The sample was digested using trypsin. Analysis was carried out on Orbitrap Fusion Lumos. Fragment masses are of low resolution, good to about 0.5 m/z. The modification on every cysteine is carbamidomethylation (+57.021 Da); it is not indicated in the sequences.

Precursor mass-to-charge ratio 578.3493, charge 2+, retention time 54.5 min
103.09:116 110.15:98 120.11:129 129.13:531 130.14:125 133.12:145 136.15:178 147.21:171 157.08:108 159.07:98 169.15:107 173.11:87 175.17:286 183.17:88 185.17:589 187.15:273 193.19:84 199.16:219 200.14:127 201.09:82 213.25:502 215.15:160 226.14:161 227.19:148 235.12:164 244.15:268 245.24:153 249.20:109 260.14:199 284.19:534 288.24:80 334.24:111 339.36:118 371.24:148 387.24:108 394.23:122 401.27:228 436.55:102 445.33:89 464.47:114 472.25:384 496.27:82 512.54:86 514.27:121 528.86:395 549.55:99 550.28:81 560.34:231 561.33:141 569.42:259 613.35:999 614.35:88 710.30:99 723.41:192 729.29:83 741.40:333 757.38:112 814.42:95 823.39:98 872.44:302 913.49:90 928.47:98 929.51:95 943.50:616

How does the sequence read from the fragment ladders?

Precursor neutral mass is 1154.684 Da (m/z 578.3493, charge state 2+).

y-ion series, C-terminus onward, starting at 19.018 (water plus a proton):
y1 175.17: +156.15 = R
y2 288.24: +113.07 = L/I
y3 401.27: +113.03 = L/I
y5 613.35: +212.08 = a mass that would fit D + P, or L/I + V
y6 741.40: +128.05 = K/Q
y7 872.44: +131.04 = M
y8 943.50: +71.06 = A
Whole peptide (MH+) minus the last y ion: 212.19 = a mass that would fit D + P, or L/I + V

Series: b; read from: N-terminus; start: a proton (1.007):
b2 213.25: +212.24 = a mass that would fit D + P, or L/I + V
b3 284.19: +70.94 = A

What the steps support is [212.24 Da]AM(K/Q)[212.08 Da]LLR; they leave the rest open. Each L may be isoleucine.

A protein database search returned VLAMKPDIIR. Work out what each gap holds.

The gap of 212.24 is VL, calculated 212.152.
The gap of 212.08 is PD, calculated 212.080.
The peptide's calculated mass is 1154.685 Da.

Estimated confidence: confident
Labelled peaks:
- 157.08: y1-H2O
- 175.17: y1
- 185.17: a2
- 213.25: b2
- 284.19: b3
- 288.24: y2
- 371.24: y6^2+
- 387.24: a4
- 401.27: y3
- 472.25: y8^2+
- 528.86: y9^2+
- 569.42: prec-H2O^2+
- 613.35: y5
- 614.35: y5 iso1
- 723.41: y6-H2O
- 741.40: y6
- 872.44: y7
- 943.50: y8